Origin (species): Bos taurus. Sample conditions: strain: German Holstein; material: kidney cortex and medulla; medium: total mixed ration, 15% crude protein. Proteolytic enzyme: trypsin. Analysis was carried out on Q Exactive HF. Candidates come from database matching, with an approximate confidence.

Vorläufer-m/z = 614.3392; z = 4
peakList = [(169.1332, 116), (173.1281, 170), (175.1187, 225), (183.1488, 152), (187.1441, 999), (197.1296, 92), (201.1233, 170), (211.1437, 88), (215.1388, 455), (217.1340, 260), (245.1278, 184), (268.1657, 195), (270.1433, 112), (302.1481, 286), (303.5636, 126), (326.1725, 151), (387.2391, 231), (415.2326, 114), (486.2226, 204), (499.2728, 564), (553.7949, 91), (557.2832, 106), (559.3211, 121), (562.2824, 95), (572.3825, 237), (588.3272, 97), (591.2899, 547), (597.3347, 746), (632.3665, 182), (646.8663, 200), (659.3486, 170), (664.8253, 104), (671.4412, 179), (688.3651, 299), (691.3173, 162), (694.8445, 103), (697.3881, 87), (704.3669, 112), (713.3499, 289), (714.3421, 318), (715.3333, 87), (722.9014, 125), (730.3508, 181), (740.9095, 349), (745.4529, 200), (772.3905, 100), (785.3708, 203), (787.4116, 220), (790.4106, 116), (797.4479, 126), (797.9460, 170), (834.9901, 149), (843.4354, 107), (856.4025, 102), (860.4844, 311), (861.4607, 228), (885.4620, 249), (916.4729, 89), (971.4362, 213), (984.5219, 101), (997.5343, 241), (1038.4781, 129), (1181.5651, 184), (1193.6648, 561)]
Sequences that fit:
1. TIIGSFNGALSTVPVHDLGSTVIR: 0.99
PTMs: none
Share of listed intensity explained: 47%
Bond coverage: 12 of 23
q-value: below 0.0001
Neutral mass: 2453.328 Da
Order taken from the database: T1-I2, I3-G8, P14-V15, G19-I23
Labelled peaks:
* 175.1187 = y1 +R
* 632.3665 = y6
* 745.4529 = y7 +L
* 860.4844 = y8 +D
* 997.5343 = y9 +H
* 499.2728 = y9²⁺
* 1193.6648 = y11 +PV
* 597.3347 = y11²⁺
* 646.8663 = y12²⁺ +V
* 697.3881 = y13²⁺ +T
* 740.9095 = y14²⁺ +S
* 797.4479 = y15²⁺ +L
* 215.1388 = b2 +TI
* 790.4106 = b8
* 861.4607 = b9 +A
* 797.9460 = b16²⁺
* 588.3272 = y11-H2O²⁺
* 197.1296 = b2-H2O
* 772.3905 = b8-H2O
* 843.4354 = b9-H2O
* 187.1441 = a2
* 173.1281 = int(LS-CO)
* 201.1233 = int(LS)
Another precursor seems to contribute: FPGIPFPLDAAVEC[+71.0371]HR (3+, m/z 613.98): b2 245.1278, b3 302.1481, b4 415.2326, y3 486.2226, y6 785.3708, y7 856.4025, y8 971.4362, b9 984.5219, y10 1181.5651